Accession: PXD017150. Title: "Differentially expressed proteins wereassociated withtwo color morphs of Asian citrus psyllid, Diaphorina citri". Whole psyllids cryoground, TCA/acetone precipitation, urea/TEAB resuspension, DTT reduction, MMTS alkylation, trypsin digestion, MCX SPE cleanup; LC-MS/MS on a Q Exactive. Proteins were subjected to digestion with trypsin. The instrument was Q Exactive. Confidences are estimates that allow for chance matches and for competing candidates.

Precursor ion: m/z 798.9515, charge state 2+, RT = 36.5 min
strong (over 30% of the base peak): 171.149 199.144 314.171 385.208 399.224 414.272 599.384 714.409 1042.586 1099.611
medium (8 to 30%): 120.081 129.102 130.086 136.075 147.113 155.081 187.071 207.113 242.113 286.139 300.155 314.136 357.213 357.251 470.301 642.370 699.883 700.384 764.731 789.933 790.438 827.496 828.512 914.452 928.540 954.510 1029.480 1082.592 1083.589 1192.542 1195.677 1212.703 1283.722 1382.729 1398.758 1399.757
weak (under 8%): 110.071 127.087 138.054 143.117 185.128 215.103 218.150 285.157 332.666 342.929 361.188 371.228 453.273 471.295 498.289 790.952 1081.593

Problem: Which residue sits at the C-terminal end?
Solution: That is lysine (K).

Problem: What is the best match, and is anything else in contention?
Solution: VVDALGNTIDGKGPLK - 99%

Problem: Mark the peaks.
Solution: {"147.113": "y1", "357.251": "y3", "414.272": "y4", "599.384": "y6", "714.409": "y7", "827.496": "y8", "928.540": "y9", "1042.586": "y10", "1099.611": "y11", "1212.703": "y12", "1283.722": "y13", "642.370": "y13++", "1398.758": "y14", "699.883": "y14++", "199.144": "b2", "314.171": "b3", "385.208": "b4", "498.289": "b5", "129.102": "y1-H2O", "130.086": "y1-NH3", "1081.593": "y11-H2O", "1082.592": "y11-NH3", "1195.677": "y12-NH3", "171.149": "a2", "357.213": "a4", "789.933": "precursor-H2O++", "790.438": "precursor-NH3++", "127.087": "GP-CO internal", "155.081": "GP internal", "185.128": "AL internal", "187.071": "DA internal", "215.103": "VD internal", "285.157": "LGN internal", "286.139": "VDA internal", "300.155": "DAL internal", "399.224": "VDAL internal", "700.384": "y14++ M+1", "1083.589": "y11-NH3 M+1", "1399.757": "y14 M+1"}

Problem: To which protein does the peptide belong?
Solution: ATP synthase subunit alpha, mitochondrial-like (LOC103521981, A0A3Q0JIG8), residues 56 to 71.